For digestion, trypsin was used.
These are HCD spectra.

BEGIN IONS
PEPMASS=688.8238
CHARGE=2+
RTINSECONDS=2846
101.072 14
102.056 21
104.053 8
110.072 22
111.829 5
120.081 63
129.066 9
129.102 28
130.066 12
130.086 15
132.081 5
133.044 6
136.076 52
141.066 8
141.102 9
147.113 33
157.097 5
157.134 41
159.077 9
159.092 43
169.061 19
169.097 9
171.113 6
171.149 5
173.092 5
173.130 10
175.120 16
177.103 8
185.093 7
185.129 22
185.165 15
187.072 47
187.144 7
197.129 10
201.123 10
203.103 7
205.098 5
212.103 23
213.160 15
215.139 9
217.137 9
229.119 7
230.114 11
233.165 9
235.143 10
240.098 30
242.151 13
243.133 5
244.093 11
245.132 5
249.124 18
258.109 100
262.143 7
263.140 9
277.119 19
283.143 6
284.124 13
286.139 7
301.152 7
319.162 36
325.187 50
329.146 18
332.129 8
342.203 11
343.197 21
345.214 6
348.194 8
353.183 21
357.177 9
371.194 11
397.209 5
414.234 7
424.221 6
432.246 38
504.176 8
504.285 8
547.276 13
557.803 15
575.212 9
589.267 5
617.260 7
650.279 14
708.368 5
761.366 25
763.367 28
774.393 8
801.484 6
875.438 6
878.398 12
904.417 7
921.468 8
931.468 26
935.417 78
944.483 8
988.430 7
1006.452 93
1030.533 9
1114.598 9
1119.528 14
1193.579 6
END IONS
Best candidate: EGAIAGDLCDLGDK (confident)
PTMs: none; Elemental formula: C56H93N15O23S; Theoretical neutral mass: 1375.6289 Da; Share of listed intensity explained: 53%; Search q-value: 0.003; Measured neutral mass: 1375.633 Da; Residues whose order the peaks leave open: E1-G2
What each peak is:
int(GA-CO): 101.072
a1: 102.056
int(GA): 129.066
y1-H2O: 129.102
y1-NH3: 130.086
y1: 147.113
int(AI-CO): 157.134
a2: 159.077
b2-H2O: 169.061
int(LG): 171.113
int(AI): 185.129
b2: 187.072
int(DL-CO): 201.123
int(DL): 229.119
a3: 230.114
b3-H2O: 240.098
int(GAI): 242.151
int(AGD): 244.093
b3: 258.109
y2: 262.143
int(GDL): 286.139
y3-H2O: 301.152
y3: 319.162
int(DLC): 332.129
a4: 343.197
b4-H2O: 353.183
int(IAGD): 357.177
b4: 371.194
y4-H2O: 414.234
b5-H2O: 424.221
y4: 432.246
y5: 547.276
y6: 650.279
y7: 763.367
y8: 878.398
y9: 935.417
y10: 1006.452
y11: 1119.528